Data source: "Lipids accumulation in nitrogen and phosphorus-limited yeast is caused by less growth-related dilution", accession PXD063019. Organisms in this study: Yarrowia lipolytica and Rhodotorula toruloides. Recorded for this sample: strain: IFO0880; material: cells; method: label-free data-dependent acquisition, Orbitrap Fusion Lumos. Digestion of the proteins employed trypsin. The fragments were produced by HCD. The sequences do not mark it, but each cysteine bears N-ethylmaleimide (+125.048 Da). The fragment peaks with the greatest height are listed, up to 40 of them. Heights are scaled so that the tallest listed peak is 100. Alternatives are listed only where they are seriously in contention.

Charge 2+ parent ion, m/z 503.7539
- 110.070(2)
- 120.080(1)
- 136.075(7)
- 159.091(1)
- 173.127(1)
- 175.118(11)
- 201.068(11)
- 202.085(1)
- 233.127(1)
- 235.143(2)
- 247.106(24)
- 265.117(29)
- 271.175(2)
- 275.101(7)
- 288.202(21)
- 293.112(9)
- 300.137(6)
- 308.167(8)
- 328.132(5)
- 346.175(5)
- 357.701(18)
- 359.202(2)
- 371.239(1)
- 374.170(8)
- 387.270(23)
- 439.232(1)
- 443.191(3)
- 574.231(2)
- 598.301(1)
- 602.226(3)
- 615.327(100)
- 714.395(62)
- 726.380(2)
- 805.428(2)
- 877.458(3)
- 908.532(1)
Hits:
1. EYVCVLR (confidence 99%)
Molecular formula: C45H71N11O13S
Matched intensity: 84%
Precursor neutral mass: 1005.493 Da
Order not shown by the fragments: none
Ions assigned: 136.075 = Y immonium | 175.118 = y1 | 265.117 = a2 | 271.175 = y2-NH3 | 275.101 = b2-H2O | 288.202 = y2 | 293.112 = b2 | 300.137 = VC-CO internal | 308.167 = y4 2+ | 328.132 = VC internal | 357.701 = y5 2+ | 374.170 = b3-H2O | 387.270 = y3 | 439.232 = y6 2+ | 598.301 = y4-NH3 | 602.226 = b4-H2O | 615.327 = y4 | 714.395 = y5 | 877.458 = y6